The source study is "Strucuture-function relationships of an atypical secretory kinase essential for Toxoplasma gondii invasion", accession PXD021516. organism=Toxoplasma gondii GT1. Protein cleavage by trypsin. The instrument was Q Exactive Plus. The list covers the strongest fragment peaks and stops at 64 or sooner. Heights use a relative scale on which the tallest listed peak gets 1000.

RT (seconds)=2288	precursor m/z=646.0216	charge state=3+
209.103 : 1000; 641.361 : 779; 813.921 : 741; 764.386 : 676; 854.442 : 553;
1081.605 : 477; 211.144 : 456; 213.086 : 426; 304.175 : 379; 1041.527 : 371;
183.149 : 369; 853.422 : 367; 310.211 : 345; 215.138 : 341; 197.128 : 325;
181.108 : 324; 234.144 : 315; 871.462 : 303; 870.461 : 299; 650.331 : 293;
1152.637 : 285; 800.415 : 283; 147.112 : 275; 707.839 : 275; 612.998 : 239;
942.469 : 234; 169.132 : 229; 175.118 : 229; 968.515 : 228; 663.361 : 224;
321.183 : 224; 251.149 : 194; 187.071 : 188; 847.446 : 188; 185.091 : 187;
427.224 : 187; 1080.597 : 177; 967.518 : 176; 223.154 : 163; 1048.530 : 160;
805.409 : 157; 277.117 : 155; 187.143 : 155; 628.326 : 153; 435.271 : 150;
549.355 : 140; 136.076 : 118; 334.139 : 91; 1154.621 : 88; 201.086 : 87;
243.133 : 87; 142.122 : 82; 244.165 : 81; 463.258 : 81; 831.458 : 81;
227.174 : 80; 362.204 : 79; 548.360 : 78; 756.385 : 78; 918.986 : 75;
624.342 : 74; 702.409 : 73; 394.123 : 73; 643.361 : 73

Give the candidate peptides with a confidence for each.
VPLVLDSQNVAHSIC[Carbamidomethyl]KR
ID confidence: very strong

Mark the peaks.
169.132 = a(2) | 175.118 = y(1) | 197.128 = b(2) | 310.211 = b(3) | 427.224 = y(7)-18^2 | 612.998 = y(16)^3 | 650.331 = y(11)^2 | 663.361 = y(5) | 707.839 = y(12)^2 | 764.386 = y(13)^2 | 800.415 = y(6) | 805.409 = y(14)-17^2 | 813.921 = y(14)^2 | 870.461 = y(15)^2 | 871.462 = y(7) | 918.986 = y(16)^2 | 968.515 = precursor^2